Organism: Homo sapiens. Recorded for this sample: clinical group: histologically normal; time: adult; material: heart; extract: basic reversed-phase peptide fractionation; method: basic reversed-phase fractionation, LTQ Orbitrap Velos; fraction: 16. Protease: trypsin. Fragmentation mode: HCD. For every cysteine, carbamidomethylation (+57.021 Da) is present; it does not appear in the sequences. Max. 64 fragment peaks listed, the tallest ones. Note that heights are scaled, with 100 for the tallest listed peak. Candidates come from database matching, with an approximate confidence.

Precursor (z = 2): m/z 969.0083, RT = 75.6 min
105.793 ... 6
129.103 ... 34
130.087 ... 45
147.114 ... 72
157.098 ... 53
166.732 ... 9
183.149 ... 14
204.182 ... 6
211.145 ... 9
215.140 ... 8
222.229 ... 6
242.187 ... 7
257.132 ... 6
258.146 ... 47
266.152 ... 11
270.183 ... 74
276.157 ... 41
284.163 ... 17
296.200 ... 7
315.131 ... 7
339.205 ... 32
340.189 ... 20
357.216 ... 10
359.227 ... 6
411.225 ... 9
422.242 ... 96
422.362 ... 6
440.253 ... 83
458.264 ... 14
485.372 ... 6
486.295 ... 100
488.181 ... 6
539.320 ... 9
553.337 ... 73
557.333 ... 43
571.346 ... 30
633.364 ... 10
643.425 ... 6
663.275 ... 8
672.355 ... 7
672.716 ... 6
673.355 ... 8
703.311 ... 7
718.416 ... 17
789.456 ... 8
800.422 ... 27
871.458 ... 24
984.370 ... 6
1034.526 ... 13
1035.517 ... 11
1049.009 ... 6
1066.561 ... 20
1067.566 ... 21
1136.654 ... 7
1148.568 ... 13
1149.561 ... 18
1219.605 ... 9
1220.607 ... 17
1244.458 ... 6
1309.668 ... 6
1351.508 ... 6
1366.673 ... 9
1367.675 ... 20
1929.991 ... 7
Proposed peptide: [Carbamyl]-LLSTLFANYAGADAPIEK
Certainty: very strong
Mods: carbamylation on the N-terminus; Formula: C88H137N21O28; Calculated mass: 1935.9942 Da; Mass error: +4.1 ppm; Intensity explained: 76%; Bond coverage: 15 of 17; Species: Homo sapiens; Neutral mass: 1936.002 Da
Explained peaks: 486.295 is y4; 440.253 is b4-H2O; 270.183 is b2; 553.337 is b5-H2O; 147.114 is y1; 157.098 is b1; 258.146 is y2-H2O; 130.087 is y1-NH3; 557.333 is y5; 276.157 is y2; 129.103 is a1; 339.205 is b3-H2O; 571.346 is b5; 800.422 is y8; 871.458 is y9; 1067.566 is b9 13C; 1066.561 is b9; 340.189 is internal PIE; 1149.561 is y11 13C; 718.416 is b6; 458.264 is b4; 183.149 is internal PI-CO; 1034.526 is y10; 1148.568 is y11; 357.216 is b3; 1219.605 is y12; 1366.673 is y13; 539.320 is y5-H2O; 211.145 is internal PI; 411.225 is internal APIE; 215.140 is internal TL; 789.456 is b7; 672.355 is y6; 315.131 is internal AGAD; 242.187 is a2